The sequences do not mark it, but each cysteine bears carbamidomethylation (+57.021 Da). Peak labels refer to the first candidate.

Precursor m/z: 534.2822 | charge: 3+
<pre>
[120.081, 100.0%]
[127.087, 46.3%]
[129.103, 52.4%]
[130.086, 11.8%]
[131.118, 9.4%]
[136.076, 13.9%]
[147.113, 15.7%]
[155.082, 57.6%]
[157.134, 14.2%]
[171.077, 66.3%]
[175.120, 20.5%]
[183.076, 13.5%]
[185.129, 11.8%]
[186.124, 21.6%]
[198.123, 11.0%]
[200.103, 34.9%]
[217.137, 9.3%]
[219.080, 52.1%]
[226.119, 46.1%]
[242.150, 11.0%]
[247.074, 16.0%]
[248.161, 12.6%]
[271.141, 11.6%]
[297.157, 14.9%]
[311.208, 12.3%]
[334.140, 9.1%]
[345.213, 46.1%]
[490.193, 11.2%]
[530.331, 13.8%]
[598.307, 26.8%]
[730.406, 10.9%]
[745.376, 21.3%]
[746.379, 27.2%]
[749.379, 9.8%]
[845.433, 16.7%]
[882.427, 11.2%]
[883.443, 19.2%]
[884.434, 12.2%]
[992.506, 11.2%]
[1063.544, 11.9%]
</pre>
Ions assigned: 147.11 = y1, 248.16 = y2, 345.21 = y3, 530.33 = y5, 730.41 = y7, 845.43 = y8, 992.51 = y9, 1063.54 = y10, 155.08 = b2, 226.12 = b3, 129.10 = y1-18, 130.09 = y1-17, 127.09 = a2, 198.12 = a3, 157.13 = int. AI-28, 185.13 = int. AI, 186.12 = int. GK, 200.10 = int. AQ, 271.14 = int. AQA, 334.14 = int. AFD, 120.08 = F immonium
Top hit: GPAIAQAFDAEGKPTK
Estimated probability: 0.99
Close rivals: none found
Chemical formula: C71H113N19O23
Calculated mass: 1599.8257 Da
Backbone bonds with an ion: 10 of 15
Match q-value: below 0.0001
Protein's organism: Proteus mirabilis

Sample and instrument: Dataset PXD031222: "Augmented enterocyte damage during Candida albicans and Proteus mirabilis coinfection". Species in the dataset: Candida albicans and Proteus mirabilis HI4320. Pellets were bead-beaten in SDS lysis buffer; supernatants were concentrated on C4 SPE. Proteins were reduced, alkylated, acetone-precipitated and digested with trypsin/LysC. Nano-LC on a 50 cm C18 column, positive ESI, Q Exactive HF data-dependent Top15 HCD, label-free. Sample details: strain: HI4320; medium: KBM cell culture medium; treatment: none (unconditioned medium); time: 5 h. The digestion used trypsin. The instrument was Q Exactive HF.